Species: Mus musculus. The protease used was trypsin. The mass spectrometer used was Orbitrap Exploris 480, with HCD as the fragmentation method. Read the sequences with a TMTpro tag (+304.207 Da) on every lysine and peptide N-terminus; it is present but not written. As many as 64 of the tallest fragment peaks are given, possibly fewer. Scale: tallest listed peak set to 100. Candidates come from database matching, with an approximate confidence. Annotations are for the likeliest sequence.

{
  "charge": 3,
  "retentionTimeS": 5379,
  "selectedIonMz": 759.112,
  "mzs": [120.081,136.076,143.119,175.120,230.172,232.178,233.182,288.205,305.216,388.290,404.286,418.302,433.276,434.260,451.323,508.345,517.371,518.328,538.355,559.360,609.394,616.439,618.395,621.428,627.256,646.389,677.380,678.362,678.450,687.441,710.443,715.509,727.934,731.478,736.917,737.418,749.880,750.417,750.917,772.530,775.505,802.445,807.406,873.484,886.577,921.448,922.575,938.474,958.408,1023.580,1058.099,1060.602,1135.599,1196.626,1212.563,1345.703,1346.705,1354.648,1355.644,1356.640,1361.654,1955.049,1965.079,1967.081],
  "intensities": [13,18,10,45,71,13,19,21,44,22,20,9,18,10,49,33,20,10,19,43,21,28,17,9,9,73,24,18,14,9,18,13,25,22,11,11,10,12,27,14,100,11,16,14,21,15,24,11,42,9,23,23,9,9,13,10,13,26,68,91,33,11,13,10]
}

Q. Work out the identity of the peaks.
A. 451.32 y(1) +K, 508.35 y(2) +G, 621.43 y(3) +L, 678.45 y(4) +G, 775.51 y(5) +P, 922.58 y(6) +F, 433.28 b(1) +Q, 678.36 b(3) +NM, 807.41 b(4) +E, 921.45 b(5) +N, 677.38 b(6)++ +K, 750.92 b(7)++ +F, 120.08 immonium F, 305.22 cleaved tag

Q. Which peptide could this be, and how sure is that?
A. QNMENKFPGLGK, 99%

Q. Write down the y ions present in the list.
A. y1, y2, y3, y4, y5 and y6.

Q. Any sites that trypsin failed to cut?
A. No cut occurred after K6, so the count is 1.